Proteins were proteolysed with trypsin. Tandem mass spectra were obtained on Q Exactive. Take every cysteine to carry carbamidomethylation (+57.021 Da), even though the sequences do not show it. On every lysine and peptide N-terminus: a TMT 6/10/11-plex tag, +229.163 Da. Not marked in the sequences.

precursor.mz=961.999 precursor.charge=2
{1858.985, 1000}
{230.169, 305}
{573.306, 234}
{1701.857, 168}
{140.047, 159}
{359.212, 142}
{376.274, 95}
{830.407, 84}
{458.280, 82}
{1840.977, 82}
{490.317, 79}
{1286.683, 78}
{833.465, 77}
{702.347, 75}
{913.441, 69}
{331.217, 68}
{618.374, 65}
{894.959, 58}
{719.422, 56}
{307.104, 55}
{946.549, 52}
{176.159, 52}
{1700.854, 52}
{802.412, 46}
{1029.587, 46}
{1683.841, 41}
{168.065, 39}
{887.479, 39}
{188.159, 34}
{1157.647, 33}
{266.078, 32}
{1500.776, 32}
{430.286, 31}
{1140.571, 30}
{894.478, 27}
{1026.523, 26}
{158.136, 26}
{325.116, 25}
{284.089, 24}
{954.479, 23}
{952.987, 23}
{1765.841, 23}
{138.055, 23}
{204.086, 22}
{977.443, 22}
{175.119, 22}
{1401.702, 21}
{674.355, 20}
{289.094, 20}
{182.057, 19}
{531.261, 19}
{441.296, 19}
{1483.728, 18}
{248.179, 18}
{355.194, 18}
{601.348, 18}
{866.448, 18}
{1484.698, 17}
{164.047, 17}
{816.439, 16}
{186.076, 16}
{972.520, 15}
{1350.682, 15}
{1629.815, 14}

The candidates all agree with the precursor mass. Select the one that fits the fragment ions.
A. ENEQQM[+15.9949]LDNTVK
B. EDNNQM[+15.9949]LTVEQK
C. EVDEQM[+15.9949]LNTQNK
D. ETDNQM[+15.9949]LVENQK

Selected: C, EVDEQM[+15.9949]LNTQNK.

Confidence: very strong, 99%
Explained peaks: 230.169 (whole tag) | 331.217 (a_1) | 359.212 (b_1) | 376.274 (y_1) | 430.286 (a_2) | 458.280 (b_2) | 490.317 (y_2) | 573.306 (b_3) | 601.348 (y_3-NH3) | 618.374 (y_3) | 674.355 (a_4) | 702.347 (b_4) | 719.422 (y_4) | 802.412 (a_5) | 816.439 (y_5-NH3) | 830.407 (b_5) | 833.465 (y_5) | 913.441 (b_6-CH4SO) | 946.549 (y_6) | 952.987 (p-H2O(2+)) | 977.443 (b_6) | 1026.523 (b_7-CH4SO) | 1029.587 (y_7-CH4SO) | 1140.571 (b_8-CH4SO) | 1157.647 (y_8-CH4SO) | 1286.683 (y_9-CH4SO) | 1350.682 (y_9) | 1500.776 (y_11-CH4SO)